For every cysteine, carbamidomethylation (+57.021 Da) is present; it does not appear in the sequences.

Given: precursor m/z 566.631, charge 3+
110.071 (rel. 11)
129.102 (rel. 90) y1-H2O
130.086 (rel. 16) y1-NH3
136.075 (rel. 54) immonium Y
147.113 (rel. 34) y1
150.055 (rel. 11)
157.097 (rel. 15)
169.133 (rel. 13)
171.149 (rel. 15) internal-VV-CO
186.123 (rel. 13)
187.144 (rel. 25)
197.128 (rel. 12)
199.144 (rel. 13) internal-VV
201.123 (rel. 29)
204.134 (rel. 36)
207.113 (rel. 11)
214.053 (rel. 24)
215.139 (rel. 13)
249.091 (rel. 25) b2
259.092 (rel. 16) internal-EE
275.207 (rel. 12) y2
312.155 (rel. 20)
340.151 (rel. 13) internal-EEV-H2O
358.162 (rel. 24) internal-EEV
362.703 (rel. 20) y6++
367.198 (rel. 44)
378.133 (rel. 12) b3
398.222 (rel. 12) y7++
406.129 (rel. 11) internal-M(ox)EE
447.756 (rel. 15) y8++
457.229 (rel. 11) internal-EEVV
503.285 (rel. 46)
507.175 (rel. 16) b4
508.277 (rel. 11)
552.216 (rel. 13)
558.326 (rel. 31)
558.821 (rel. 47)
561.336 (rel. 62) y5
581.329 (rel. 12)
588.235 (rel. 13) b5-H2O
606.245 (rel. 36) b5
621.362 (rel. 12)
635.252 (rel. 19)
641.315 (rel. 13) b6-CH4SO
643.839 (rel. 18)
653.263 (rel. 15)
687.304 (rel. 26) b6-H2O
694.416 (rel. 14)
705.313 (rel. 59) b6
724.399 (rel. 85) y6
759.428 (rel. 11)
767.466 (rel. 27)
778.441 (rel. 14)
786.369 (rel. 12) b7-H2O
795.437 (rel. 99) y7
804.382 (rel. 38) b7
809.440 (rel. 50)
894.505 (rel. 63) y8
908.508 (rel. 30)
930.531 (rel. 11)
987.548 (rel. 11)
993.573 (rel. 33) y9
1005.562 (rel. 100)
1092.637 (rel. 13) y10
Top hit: TM(ox)EEVVVVAYGTQKK - 0.99
Mods: oxidation on M2; Theoretical neutral mass: 1696.8706 Da; Explained intensity: 56%; Bond coverage: 11 of 14; Residues whose order the peaks leave open: T1-M2, G11-Q13
Another precursor seems to contribute: KPVDLTIYGK, 2+, precursor 567.33. Ions: y2 204.134, y3 367.198, y5 581.329, y6 694.416, b7 767.466, y7 809.440, y8 908.508, b8 930.531, b9 987.548, y9 1005.562

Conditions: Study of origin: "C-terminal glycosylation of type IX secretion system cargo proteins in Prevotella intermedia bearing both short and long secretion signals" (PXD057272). Sampled organism(s): Prevotella intermedia ATCC 25611 = DSM 20706. The sample: strain: ATCC 25611; medium: brain-heart infusion and tryptic soy broth with hemin, vitamin K and cysteine; time: 24 h growth. Proteins were cut into peptides with trypsin. Which instrument? Orbitrap Fusion Lumos.